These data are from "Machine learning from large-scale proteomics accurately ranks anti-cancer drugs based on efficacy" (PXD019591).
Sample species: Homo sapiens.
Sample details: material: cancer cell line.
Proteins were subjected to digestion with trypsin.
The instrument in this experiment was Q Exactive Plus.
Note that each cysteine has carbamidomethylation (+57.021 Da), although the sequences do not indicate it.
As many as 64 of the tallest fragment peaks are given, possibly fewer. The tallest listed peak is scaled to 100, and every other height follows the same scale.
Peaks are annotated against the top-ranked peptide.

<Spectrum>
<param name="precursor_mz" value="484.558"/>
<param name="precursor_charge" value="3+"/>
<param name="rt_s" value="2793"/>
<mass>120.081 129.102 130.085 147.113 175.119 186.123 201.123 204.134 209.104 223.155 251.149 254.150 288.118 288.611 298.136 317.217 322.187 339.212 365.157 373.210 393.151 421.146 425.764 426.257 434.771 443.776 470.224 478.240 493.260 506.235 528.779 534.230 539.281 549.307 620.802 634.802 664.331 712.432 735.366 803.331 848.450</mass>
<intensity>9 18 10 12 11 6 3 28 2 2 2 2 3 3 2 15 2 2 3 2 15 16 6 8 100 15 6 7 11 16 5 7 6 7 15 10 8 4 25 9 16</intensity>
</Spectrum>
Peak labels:
147.113 y1+
204.134 y2+
317.217 y3+
549.307 y5+
664.331 y6+
735.366 y7+
848.450 y8+
493.260 y9++
528.779 y10++
129.102 y1-H2O+
130.085 y1-NH3+
186.123 y2-H2O+
620.802 y12-H3PO4++
298.136 b3-H3PO4+
506.235 b5-H3PO4+
288.118 internal ADT
322.187 internal AHL
Best candidate: IS(ph)DAHLADTMIGK (confidence 99%)
Modified residues: phosphorylation on S2
Monoisotopic mass: 1450.6527 Da
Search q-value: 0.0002
Protein's organism: Homo sapiens
Residues the ladder does not order: I1-D3, T9-M10